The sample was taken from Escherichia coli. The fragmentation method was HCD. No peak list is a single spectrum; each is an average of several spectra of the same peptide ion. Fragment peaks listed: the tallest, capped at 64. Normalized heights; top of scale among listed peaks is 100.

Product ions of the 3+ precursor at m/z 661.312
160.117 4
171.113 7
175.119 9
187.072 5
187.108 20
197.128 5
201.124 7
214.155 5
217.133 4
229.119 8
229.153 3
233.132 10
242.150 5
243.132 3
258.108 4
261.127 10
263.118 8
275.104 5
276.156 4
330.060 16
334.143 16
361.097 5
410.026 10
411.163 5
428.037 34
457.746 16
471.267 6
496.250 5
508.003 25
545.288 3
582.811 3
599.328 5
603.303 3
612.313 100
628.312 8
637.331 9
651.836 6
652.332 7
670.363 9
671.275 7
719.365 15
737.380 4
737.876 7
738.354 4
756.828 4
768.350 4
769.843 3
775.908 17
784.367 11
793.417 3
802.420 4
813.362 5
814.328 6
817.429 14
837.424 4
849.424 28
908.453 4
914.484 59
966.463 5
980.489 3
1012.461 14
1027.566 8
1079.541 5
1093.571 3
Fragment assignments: 175.119 = y1, 187.108 = b2, 334.143 = b3, 411.163 = int. DASH, 457.746 = y8-98^2, 471.267 = y4-98, 599.328 = y5-98, 670.363 = y6-98, 719.365 = y13-98^2, 775.908 = y14-98^2, 817.429 = y7-98, 849.424 = y15-98^2, 914.484 = y8-98, 1012.461 = y8, 1027.566 = y9-98
Top hit: SVM(ox)IDASHLPFAQNIS(ph)R
ID confidence: 99%
Modifications: oxidation on M3 and phosphorylation on S16; Elemental formula: C82H133N24O29PS; Monoisotopic mass: 1980.9129 Da; Explained intensity: 36%; Bond coverage: 4 of 16; Protein: D-tagatose-1,6-bisphosphate aldolase subunit GatY (gatY, P0C8J6); Location: 100-116